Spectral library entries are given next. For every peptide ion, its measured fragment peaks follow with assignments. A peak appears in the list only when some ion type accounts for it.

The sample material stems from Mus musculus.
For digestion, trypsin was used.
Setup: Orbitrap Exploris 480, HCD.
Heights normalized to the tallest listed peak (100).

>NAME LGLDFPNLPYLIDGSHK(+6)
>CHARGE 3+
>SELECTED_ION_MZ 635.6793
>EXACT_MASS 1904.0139
110.071 = 10 immonium H
120.081 = 18 immonium F
136.076 = 6 immonium Y
143.118 = 12 a2
171.113 = 19 b2
184.108 = 5 int PN-CO
212.103 = 56 int PN
229.117 = 4 int LD
233.129 = 17 int PY-CO
235.108 = 7 int DF-CO
261.124 = 14 int PY
263.104 = 3 int DF
272.181 = 6 y2-H2O
286.140 = 18 int GLD
290.192 = 9 y2
325.187 = 27 int PNL
359.172 = 7 int FPN
374.208 = 9 int LPY
377.223 = 4 y3
399.224 = 11 b4
416.237 = 3 y4-H2O
433.207 = 8 int GLDF
434.248 = 25 y4
472.255 = 4 int FPNL
474.198 = 3 int DFPN
518.287 = 21 y9++
531.262 = 4 y5-H2O
546.291 = 10 b5
549.273 = 31 y5
602.322 = 3 int PYLID
643.342 = 3 b6
644.340 = 5 y6-H2O
662.356 = 35 y6
680.373 = 12 y12++
740.367 = 7 b7-NH3
757.391 = 18 b7
775.442 = 31 y7
853.454 = 3 b8-NH3
870.470 = 10 b8
938.505 = 25 y8
1017.547 = 9 y9-H2O
1035.559 = 100 y9
1148.643 = 8 y10
1262.689 = 6 y11
1359.744 = 11 y12
END
Posterior probability: 99%

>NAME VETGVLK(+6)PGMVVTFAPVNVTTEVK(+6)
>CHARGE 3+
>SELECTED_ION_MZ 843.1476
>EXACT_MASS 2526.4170
120.081 = 42 immonium F
135.123 = 20 y1-H2O
153.134 = 5 y1
169.134 = 9 int PV-CO
197.129 = 6 int PV
201.123 = 23 a2
221.129 = 8 int TF-CO
229.118 = 25 b2
248.205 = 8 int LK(+6)
249.123 = 9 int TF
252.203 = 6 y2
258.147 = 7 int TGV
311.171 = 8 int PVN
330.169 = 6 b3
369.178 = 4 b4-H2O
385.190 = 7 int PGMV
387.189 = 8 b4
410.241 = 8 int PVNV
458.265 = 4 a5
482.286 = 6 y4
484.262 = 7 int PGMVV
486.255 = 10 b5
496.790 = 18 y9++
511.291 = 5 int PVNVT
532.309 = 6 y10++
583.341 = 14 y5
599.339 = 11 b6
650.378 = 8 b13-H2O++
682.415 = 6 y6
733.456 = 4 b7
796.452 = 23 y7
840.452 = 6 y16-H2O++
895.523 = 8 y8
992.575 = 100 y9
1018.574 = 11 b10
1063.611 = 27 y10
1089.642 = 4 a11
1117.640 = 20 b11
1210.677 = 16 y11
1216.713 = 7 b12
1299.737 = 10 b13-H2O
1311.723 = 14 y12
END
Posterior probability: 99%